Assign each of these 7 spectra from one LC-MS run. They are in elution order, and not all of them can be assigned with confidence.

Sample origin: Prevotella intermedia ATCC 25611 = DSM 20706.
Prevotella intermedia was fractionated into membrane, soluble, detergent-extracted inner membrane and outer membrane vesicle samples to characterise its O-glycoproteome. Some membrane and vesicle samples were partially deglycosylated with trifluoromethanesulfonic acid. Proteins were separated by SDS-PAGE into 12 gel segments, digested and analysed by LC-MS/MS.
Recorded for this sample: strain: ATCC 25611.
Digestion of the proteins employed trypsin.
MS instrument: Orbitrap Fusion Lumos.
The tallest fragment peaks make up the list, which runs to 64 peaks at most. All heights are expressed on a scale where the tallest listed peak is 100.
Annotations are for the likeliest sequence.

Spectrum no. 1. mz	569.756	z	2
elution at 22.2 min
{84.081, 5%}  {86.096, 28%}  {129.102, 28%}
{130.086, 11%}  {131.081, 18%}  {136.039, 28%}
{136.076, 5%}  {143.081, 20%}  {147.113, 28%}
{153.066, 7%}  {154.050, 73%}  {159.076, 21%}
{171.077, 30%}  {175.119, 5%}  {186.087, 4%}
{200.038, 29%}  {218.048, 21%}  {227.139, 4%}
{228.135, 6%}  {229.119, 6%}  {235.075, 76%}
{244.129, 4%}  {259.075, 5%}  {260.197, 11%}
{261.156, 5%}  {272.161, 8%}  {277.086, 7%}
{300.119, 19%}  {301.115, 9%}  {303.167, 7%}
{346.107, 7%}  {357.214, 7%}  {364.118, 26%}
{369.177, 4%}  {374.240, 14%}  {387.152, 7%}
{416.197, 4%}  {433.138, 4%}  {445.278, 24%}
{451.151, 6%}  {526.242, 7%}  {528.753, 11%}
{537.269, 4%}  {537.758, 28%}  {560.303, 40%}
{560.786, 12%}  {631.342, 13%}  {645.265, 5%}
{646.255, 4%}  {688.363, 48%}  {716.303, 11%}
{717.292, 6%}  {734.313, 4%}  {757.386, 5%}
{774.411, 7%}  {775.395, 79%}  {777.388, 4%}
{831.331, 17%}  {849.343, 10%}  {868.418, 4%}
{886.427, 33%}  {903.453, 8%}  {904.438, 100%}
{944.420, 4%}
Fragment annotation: 84.08 [imm. K-NH3] | 86.10 [imm. L/I] | 129.10 [y1-H2O] | 130.09 [y1-NH3] | 147.11 [y1] | 171.08 [b2-CH4SO] | 186.09 [internal AN] | 228.14 [internal NL] | 235.08 [b2] | 259.08 [internal M(ox)E-H2O] | 260.20 [y2] | 277.09 [internal M(ox)E] | 300.12 [b3-CH4SO] | 301.12 [internal N(deam)AN] | 346.11 [b3-H2O] | 357.21 [y3-NH3] | 364.12 [b3] | 374.24 [y3] | 387.15 [b4-CH4SO] | 433.14 [b4-H2O] | 445.28 [y4] | 451.15 [b4] | 526.24 [y10^2] | 537.76 [precursor-CH4SO^2] | 560.30 [y5] | 631.34 [y6] | 688.36 [y7] | 757.39 [y8-H2O] | 775.40 [y8] | 886.43 [y9-H2O] | 904.44 [y9]
Candidate peptides:
- SM(ox)ESGAN(deam)ANLK [99%]
Taxon: Prevotella intermedia | Order taken from the database: none

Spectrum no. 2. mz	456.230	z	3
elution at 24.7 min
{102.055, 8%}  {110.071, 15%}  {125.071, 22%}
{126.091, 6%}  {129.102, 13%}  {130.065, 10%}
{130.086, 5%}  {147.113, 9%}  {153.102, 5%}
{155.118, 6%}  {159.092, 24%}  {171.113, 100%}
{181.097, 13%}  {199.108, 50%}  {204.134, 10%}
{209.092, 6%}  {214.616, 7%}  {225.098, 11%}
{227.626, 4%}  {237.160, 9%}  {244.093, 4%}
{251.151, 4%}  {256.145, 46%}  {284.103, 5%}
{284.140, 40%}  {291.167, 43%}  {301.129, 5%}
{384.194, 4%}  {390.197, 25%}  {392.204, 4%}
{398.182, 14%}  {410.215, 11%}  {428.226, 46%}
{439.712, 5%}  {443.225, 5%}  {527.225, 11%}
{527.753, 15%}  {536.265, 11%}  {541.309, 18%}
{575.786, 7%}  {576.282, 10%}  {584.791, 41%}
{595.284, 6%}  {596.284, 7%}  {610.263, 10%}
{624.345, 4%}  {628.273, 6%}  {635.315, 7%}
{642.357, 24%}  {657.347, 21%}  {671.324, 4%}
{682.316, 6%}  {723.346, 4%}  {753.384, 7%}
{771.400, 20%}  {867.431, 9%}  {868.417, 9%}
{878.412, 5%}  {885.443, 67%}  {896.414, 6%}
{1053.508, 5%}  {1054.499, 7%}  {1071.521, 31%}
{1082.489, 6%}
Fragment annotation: 102.06 [imm. E] | 110.07 [imm. H] | 129.10 [y1-H2O] | 130.09 [y1-NH3] | 147.11 [y1] | 159.09 [imm. W] | 171.11 [a2] | 181.10 [b2-H2O] | 199.11 [b2] | 204.13 [y2] | 214.62 [y4^2] | 225.10 [internal HS] | 244.09 [internal NE] | 251.15 [internal IH] | 256.15 [internal PW-CO] | 284.14 [internal PW] | 291.17 [y3] | 301.13 [internal WN] | 390.20 [y10^3] | 398.18 [internal PWN] | 410.22 [y4-H2O] | 428.23 [y4] | 443.23 [y8^2] | 527.23 [internal PWNE] | 527.75 [y9-NH3^2] | 536.27 [y9^2] | 541.31 [y5] | 575.79 [y10-H2O^2] | 576.28 [y10-NH3^2] | 584.79 [y10^2] | 596.28 [b5] | 624.35 [y6-H2O] | 628.27 [internal PWNET] | 635.32 [y11^2] | 642.36 [y6] | 753.38 [y7-H2O] | 771.40 [y7] | 867.43 [y8-H2O] | 868.42 [y8-NH3] | 885.44 [y8] | 1053.51 [y9-H2O] | 1054.50 [y9-NH3] | 1071.52 [y9]
Candidate peptides:
- PTPWNETIHSGK [99%]
Order taken from the database: none

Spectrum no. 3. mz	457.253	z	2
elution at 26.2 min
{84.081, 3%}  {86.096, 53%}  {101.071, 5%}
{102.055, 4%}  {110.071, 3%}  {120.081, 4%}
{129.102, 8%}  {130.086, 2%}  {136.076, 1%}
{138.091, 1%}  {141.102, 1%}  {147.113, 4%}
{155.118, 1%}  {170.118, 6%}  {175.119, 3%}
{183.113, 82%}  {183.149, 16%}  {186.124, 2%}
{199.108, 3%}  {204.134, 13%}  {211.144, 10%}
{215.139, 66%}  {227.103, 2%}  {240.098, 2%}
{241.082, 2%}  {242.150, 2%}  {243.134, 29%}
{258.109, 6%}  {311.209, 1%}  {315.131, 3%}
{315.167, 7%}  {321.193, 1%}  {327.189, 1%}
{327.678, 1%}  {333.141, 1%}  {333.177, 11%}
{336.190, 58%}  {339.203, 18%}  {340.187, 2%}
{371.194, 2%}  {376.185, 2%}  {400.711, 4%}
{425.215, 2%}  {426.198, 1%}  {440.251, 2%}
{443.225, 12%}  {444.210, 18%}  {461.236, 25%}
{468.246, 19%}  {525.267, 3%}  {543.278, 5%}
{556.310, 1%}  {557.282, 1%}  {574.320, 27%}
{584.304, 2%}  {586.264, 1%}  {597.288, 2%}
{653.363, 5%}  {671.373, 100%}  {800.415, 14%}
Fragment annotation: no assignments
Candidate peptides: no reliable match

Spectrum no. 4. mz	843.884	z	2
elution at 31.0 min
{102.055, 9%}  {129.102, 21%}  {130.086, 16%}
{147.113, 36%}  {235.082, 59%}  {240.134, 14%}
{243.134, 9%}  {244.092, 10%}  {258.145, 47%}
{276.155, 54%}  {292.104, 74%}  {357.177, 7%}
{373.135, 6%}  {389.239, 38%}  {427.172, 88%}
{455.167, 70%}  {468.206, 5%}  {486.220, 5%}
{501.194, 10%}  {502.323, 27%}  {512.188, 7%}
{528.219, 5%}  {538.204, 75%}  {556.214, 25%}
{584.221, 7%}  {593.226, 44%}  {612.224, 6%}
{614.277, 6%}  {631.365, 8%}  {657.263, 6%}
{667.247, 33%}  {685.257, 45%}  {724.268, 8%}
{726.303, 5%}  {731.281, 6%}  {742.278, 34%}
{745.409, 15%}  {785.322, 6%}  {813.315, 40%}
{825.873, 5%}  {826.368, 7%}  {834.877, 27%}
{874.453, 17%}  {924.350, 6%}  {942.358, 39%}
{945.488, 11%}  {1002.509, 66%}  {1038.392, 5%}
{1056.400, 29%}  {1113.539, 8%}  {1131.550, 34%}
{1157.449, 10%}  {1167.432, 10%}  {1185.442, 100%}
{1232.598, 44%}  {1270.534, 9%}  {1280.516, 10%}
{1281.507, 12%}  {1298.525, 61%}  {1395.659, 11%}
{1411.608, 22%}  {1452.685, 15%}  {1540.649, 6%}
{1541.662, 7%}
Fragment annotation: 102.06 [imm. E] | 129.10 [y1-H2O] | 130.09 [y1-NH3] | 147.11 [y1] | 235.08 [b2] | 243.13 [internal EL] | 244.09 [internal EN] | 258.15 [y2-H2O] | 276.16 [y2] | 292.10 [b3] | 357.18 [internal NEL] | 373.14 [internal ENE] | 389.24 [y3] | 427.17 [a4] | 455.17 [b4] | 486.22 [internal ENEL] | 502.32 [y4] | 528.22 [a5] | 538.20 [b5-H2O] | 556.21 [b5] | 584.22 [b11-H2O^2] | 593.23 [b11^2] | 631.37 [y5] | 657.26 [a6] | 667.25 [b6-H2O] | 685.26 [b6] | 724.27 [b7-H2O] | 742.28 [b7] | 745.41 [y6] | 785.32 [a8] | 813.32 [b8] | 834.88 [precursor-H2O^2] | 874.45 [y7] | 924.35 [b9-H2O] | 942.36 [b9] | 945.49 [y8] | 1002.51 [y9] | 1038.39 [b10-H2O] | 1056.40 [b10] | 1113.54 [y10-H2O] | 1131.55 [y10] | 1157.45 [a11] | 1167.43 [b11-H2O] | 1185.44 [b11] | 1232.60 [y11] | 1270.53 [a12] | 1280.52 [b12-H2O] | 1281.51 [b12-NH3] | 1298.53 [b12] | 1395.66 [y12] | 1411.61 [b13] | 1452.69 [y13] | 1540.65 [b14] | 1541.66 [b14 isotope]
Candidate peptides:
- HN(-nh3)GYTEGAENELIEK [75%]

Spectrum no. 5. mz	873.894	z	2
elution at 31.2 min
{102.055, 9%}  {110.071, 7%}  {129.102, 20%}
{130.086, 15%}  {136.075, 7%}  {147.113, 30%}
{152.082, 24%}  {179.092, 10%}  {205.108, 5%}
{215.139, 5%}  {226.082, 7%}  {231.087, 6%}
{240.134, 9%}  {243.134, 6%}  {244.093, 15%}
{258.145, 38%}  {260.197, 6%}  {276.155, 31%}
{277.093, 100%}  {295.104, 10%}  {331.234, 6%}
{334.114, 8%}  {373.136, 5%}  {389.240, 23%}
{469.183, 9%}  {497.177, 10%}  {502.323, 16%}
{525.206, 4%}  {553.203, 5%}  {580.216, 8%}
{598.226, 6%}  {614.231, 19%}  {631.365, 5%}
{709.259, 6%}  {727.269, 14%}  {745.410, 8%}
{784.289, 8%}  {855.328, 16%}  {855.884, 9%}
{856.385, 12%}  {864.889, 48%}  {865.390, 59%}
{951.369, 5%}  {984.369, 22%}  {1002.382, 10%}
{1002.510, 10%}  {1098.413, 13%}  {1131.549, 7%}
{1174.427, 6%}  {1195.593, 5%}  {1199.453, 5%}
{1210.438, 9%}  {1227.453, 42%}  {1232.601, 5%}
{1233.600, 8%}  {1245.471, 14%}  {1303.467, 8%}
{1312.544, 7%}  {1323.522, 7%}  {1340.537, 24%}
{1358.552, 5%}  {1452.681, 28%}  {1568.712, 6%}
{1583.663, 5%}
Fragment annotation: 102.06 [imm. E] | 110.07 [imm. H] | 129.10 [y1-H2O] | 130.09 [y1-NH3] | 136.08 [imm. Y] | 147.11 [y1] | 260.20 [y2] | 331.23 [y3] | 497.18 [b9-H2O^2] | 525.21 [a5] | 553.20 [b5] | 864.89 [precursor-H2O^2] | 865.39 [precursor-H2O^2 isotope] | 1174.43 [b10] | 1303.47 [b11]
Candidate peptides:
- GNEN(deam)HEAEEYEIALK [40%]
- GN(deam)ENHEAEEYEIALK [35%]

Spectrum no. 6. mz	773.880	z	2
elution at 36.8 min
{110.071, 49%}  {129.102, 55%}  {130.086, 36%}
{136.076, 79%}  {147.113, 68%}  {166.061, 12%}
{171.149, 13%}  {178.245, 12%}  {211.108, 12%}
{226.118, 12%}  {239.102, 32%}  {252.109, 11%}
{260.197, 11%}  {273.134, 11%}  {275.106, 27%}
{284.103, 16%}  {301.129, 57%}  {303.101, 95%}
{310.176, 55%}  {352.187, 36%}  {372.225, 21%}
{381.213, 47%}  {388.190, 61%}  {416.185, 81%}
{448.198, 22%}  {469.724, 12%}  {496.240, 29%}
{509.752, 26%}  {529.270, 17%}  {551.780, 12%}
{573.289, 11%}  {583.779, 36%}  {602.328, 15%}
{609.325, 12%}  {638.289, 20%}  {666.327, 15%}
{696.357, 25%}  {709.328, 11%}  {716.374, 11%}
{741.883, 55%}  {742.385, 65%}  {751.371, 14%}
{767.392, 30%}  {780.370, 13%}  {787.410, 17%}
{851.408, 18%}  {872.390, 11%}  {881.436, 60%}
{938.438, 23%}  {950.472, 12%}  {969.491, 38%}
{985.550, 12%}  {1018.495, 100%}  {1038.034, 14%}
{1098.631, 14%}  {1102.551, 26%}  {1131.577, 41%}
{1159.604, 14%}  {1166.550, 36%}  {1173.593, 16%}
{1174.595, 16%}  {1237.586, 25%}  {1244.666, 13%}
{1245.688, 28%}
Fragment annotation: 110.07 [imm. H] | 129.10 [y1-H2O] | 130.09 [y1-NH3] | 136.08 [imm. Y] | 147.11 [y1] | 239.10 [b2-CH4SO] | 252.11 [internal HN] | 275.11 [a2] | 303.10 [b2] | 310.18 [y2] | 352.19 [b3-CH4SO] | 381.21 [y3] | 388.19 [a3] | 416.19 [b3] | 469.72 [b8^2] | 496.24 [y4] | 509.75 [y9^2] | 529.27 [b4] | 583.78 [b10^2] | 602.33 [b5-CH4SO] | 609.33 [y5] | 666.33 [b5] | 696.36 [y6] | 716.37 [b6-CH4SO] | 741.88 [precursor-CH4SO^2] | 742.39 [precursor-CH4SO^2 isotope] | 767.39 [y7] | 780.37 [b6] | 787.41 [b7-CH4SO] | 851.41 [b7] | 881.44 [y8] | 938.44 [b8] | 1018.50 [y9] | 1102.55 [b10-CH4SO] | 1131.58 [y10] | 1166.55 [b10] | 1173.59 [b11-CH4SO] | 1174.60 [b11-CH4SO isotope] | 1237.59 [b11] | 1244.67 [y11]
Candidate peptides:
- (+26)-M(ox)ELLHNASIDAYK [75%]

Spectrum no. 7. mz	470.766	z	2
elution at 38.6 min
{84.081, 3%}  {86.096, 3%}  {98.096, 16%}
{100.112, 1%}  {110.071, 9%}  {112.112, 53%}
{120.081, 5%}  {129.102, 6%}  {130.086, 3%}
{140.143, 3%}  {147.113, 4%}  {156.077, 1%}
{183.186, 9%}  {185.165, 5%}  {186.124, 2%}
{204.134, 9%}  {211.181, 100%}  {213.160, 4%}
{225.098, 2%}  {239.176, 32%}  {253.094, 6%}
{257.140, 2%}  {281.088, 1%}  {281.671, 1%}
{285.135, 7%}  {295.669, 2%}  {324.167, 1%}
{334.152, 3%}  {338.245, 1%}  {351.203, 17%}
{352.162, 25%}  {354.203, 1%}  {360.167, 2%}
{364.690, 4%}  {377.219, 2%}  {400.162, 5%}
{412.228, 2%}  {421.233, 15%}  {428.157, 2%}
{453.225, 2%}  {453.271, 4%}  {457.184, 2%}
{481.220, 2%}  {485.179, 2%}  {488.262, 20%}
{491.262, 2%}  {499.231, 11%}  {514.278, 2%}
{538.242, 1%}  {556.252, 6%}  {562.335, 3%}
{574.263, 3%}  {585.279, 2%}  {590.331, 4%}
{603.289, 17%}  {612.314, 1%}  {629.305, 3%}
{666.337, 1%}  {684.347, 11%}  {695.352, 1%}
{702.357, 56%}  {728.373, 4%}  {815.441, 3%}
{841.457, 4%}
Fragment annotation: no assignments
Candidate peptides: none found